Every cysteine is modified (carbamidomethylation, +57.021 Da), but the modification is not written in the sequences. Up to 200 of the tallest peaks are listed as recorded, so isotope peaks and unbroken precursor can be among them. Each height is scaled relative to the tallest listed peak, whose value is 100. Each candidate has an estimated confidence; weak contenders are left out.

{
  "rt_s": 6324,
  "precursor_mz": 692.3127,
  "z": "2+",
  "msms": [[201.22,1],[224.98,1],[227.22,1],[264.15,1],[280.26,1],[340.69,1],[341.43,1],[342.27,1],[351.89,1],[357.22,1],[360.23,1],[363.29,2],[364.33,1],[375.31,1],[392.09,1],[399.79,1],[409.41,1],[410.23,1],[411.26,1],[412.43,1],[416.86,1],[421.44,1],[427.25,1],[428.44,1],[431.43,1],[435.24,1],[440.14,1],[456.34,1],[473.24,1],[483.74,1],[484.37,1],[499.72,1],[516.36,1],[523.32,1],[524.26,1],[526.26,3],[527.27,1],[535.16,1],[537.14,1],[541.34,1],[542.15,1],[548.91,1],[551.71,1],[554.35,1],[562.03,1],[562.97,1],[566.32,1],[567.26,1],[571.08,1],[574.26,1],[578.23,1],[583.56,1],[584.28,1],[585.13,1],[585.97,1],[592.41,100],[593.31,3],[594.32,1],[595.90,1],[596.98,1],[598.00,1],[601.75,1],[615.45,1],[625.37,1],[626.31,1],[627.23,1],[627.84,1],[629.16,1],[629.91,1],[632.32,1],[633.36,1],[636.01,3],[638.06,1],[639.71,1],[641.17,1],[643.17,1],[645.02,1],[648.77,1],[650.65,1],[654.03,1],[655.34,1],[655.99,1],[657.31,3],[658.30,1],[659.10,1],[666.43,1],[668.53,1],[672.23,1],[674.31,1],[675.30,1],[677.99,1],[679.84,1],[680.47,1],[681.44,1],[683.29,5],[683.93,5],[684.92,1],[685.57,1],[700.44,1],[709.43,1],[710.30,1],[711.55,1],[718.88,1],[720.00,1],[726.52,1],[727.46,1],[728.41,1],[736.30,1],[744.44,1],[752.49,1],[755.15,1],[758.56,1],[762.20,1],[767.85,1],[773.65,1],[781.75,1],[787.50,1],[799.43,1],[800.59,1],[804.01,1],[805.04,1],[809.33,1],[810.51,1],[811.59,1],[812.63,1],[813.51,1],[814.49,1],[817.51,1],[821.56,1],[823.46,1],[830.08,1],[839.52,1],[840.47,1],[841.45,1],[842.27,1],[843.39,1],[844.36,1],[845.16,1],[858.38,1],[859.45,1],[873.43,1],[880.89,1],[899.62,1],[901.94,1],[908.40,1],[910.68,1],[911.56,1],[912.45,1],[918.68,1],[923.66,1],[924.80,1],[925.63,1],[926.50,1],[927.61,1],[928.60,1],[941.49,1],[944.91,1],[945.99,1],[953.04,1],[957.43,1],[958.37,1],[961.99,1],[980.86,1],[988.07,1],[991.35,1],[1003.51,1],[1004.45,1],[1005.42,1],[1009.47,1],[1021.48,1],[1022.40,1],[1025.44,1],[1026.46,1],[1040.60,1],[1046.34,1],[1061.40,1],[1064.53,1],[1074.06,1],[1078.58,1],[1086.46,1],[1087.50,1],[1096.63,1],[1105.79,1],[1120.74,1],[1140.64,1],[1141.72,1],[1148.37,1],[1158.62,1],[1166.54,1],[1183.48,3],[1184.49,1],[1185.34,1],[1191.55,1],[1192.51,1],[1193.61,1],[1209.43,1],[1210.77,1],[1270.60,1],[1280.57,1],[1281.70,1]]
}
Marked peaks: y3 +GMR = 363.29, y4 +Y = 526.26, y5 +M = 657.31, y9 = 1183.48, y9++ = 592.41, y10++ +S = 636.01, parent-H2O++ = 683.29, y3 isotope = 364.33, y4 isotope = 527.27, y5 isotope = 658.30, y9 isotope = 1184.49
Best match: LSPENWMYGMR [secure]
Molecular formula: C61H90N16O17S2
Precursor mass error: -0.2 ppm
Intensity explained: 71%
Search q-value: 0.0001

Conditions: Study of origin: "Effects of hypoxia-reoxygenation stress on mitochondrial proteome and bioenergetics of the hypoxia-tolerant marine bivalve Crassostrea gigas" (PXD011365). Organism: Magallana gigas. Experimental condition: material: gill mitochondria; extract: phosphoprotein-enriched mitochondrial proteins. Proteins were subjected to digestion with trypsin. Tandem mass spectra were obtained by CID. Fragment masses are of low resolution, good to about 0.5 m/z.